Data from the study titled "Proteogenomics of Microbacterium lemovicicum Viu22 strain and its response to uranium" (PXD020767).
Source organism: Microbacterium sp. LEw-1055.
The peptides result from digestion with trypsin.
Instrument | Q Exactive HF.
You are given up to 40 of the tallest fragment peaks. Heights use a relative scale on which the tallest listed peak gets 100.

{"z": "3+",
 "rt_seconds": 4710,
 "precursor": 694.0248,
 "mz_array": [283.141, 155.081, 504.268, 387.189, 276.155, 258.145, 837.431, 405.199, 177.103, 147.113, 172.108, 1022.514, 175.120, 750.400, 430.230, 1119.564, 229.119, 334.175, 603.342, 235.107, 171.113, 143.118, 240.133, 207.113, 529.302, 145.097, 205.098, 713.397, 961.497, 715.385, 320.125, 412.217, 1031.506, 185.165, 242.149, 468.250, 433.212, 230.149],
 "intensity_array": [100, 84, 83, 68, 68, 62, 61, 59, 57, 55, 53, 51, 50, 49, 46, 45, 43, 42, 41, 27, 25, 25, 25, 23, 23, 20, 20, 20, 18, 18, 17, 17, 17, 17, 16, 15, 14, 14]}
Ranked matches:
1) ATKEVLGFDPGQSFVVEEK [0.99]
Mods: none
Chemical formula: C94H146N22O31
Theoretical neutral mass: 2079.0524 Da
Mass error: +0.1 ppm
Measured neutral mass: 2079.053 Da
Interpreted peaks:
ion	m/z
y1	147.113
y2	276.155
y3	405.199
y4	504.268
y5	603.342
y6	750.400
y7	837.431
y9	1022.514
y10	1119.564
b4	430.230
b5	529.302
b9	961.497
y2-H2O	258.145
y3-H2O	387.189
b2-H2O	155.081
b4-H2O	412.217
a2	145.097
int. LG-CO	143.118
int. LG	171.113
int. GF-CO	177.103
int. GF	205.098
int. SF-CO	207.113
int. EV	229.119
int. TK	230.149
int. SF	235.107
int. PGQ	283.141
int. GFD	320.125
int. SFV	334.175